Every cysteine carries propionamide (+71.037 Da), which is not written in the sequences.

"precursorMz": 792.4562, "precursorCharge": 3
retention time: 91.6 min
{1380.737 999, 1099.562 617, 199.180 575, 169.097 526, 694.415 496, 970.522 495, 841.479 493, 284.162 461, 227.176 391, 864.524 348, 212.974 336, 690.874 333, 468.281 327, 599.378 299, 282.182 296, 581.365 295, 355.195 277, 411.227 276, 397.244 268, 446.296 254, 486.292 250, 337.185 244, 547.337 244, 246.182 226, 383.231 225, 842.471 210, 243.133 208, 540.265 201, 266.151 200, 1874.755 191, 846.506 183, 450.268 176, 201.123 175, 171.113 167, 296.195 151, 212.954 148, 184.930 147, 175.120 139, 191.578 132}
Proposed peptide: LLSLTAPSVLPALEEFFTSLVK
Probability correct: 0.90
Next best: none
Chemical formula: C113H183N23O32
Species: Bos taurus
Peak annotations: 169.10 is int AP, 199.18 is a(2), 201.12 is int LS, 227.18 is b(2), 243.13 is int LE, 246.18 is y(2), 266.15 is int PSV-H2O, 282.18 is int LPA, 284.16 is int PSV, 296.20 is b(3)-H2O, 355.20 is int APSV, 383.23 is int LTAP, 397.24 is int PSVL, 446.30 is y(4), 540.27 is int PALEE, 547.34 is y(5), 581.37 is b(6)-H2O, 599.38 is b(6), 690.87 is y(12)++, 694.42 is y(6), 841.48 is y(7), 864.52 is b(9)-H2O, 970.52 is y(8), 1099.56 is y(9), 1380.74 is y(12)

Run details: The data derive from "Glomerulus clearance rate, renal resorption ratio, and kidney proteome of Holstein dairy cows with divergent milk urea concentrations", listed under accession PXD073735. In terms of species, the sample is from Bos taurus. Sample conditions: strain: German Holstein; material: kidney cortex and medulla; medium: total mixed ration, 15% crude protein. The protein sample was treated with trypsin for digestion. Acquired on Q Exactive HF.